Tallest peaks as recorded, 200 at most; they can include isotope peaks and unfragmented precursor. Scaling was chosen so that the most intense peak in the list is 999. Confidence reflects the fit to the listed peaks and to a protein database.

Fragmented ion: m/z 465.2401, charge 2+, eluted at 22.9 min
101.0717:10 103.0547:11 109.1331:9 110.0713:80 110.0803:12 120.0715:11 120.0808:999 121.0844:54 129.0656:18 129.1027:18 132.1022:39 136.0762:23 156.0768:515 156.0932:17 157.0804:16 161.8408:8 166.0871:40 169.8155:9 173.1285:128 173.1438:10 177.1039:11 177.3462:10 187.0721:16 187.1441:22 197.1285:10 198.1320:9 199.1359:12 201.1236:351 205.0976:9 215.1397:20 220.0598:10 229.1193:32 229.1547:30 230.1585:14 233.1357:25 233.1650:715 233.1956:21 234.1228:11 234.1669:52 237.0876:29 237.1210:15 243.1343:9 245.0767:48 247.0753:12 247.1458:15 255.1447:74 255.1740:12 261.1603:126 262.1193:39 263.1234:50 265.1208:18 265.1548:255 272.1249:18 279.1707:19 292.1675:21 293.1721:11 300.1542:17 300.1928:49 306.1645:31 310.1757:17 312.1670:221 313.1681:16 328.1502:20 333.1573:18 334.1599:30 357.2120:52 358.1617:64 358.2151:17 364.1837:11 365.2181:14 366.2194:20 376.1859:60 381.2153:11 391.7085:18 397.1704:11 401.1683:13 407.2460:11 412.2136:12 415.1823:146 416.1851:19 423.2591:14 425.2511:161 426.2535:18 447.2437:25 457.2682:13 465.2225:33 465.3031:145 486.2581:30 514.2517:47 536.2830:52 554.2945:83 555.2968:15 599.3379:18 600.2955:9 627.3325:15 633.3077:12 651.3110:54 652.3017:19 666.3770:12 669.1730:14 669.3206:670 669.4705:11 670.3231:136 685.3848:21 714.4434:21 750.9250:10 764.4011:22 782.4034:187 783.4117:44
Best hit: FLDELGVH
Confidence: low, 50%
Close rivals: FLDEIGVH [low, 50%]
Mass alone cannot separate the I and L versions.
Annotation (first sequence): y1 (156.0768); y2 (255.1447); y3 (312.1670); y4 (425.2511); y5 (554.2945); y6 (669.3206); y7 (782.4034); y7^2 (391.7085); b2 (261.1603); b3 (376.1859); y5-H2O (536.2830); y6-H2O (651.3110); y7-H2O (764.4011); a2 (233.1650); internal-LD-CO (201.1236); internal-EL-CO (215.1397); internal-LD (229.1193); internal-EL (243.1343); internal-DE (245.0767); internal-ELG (300.1542); internal-LDE (358.1617); internal-DELG (415.1823); H immonium (110.0713); F immonium (120.0808); F immonium iso1 (121.0844); y1 iso1 (157.0804); a2 iso1 (234.1669); y3 iso1 (313.1681); internal-DELG iso1 (416.1851); y4 iso1 (426.2535); y5 iso1 (555.2968); y6 iso1 (670.3231); y7 iso1 (783.4117)

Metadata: Conditions of this sample: organism: Desulfofundulus kuznetsovii; strain: TPOSR; material: cells; genotype: wild type; treatment: electron donor: lactate (control); dose: 20 mM; time: mid-exponential phase; setting: 55 °C. Cleavage enzyme: trypsin. How were the spectra acquired? On Orbitrap Exploris 480, using HCD.